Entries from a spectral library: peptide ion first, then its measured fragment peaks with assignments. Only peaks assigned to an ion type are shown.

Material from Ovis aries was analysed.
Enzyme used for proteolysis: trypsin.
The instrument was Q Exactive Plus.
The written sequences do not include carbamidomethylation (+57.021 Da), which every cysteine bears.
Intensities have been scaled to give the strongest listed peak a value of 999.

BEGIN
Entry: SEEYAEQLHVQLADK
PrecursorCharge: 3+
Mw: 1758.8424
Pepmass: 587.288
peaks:
129.102 (614) "y1-H2O"
130.086 (277) "y1-NH3"
136.076 (729) "Y immonium"
147.113 (400) "y1"
189.087 (999) "a2"
217.082 (704) "b2"
262.139 (264) "y2"
329.145 (98) "int. AEQ"
333.177 (217) "y3"
346.125 (167) "b3"
446.261 (134) "y4"
478.277 (103) "int. QLHV"
557.295 (132) "y5-NH3"
574.324 (228) "y5"
581.817 (99) "y10-H2O++"
626.340 (153) "y11++"
673.389 (283) "y6"
810.446 (468) "y7"
923.533 (218) "y8"
1051.598 (107) "y9"
END
Certainty: secure, 99%

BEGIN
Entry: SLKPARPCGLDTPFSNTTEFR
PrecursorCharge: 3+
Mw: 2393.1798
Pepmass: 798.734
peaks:
173.128 (326) "a2"
175.119 (261) "y1"
201.123 (187) "b2"
322.187 (160) "y2"
549.766 (75) "y9++"
767.366 (122) "y6"
854.398 (377) "y7"
967.506 (101) "b9"
1001.468 (224) "y8"
1024.489 (75) "y18-H2O++"
1024.989 (125) "y18-NH3++"
1033.492 (999) "y18++"
1097.544 (147) "y19++"
1098.522 (555) "y9"
1199.567 (221) "y10"
1296.671 (85) "b12"
1741.792 (100) "y15"
END
Certainty: secure, 99%

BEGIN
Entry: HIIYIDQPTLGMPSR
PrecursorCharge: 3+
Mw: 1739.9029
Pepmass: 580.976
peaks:
136.076 (548) "Y immonium"
175.119 (404) "y1"
223.155 (615) "a2"
251.150 (526) "b2"
346.223 (340) "b3-H2O"
359.203 (230) "y3"
364.235 (330) "b3"
527.298 (555) "b4"
547.264 (999) "y5"
640.383 (201) "b5"
660.346 (610) "y6"
755.412 (287) "b6"
761.398 (416) "y7"
840.441 (223) "y8-H2O"
858.450 (593) "y8"
883.463 (168) "b7"
END
Certainty: secure, 99%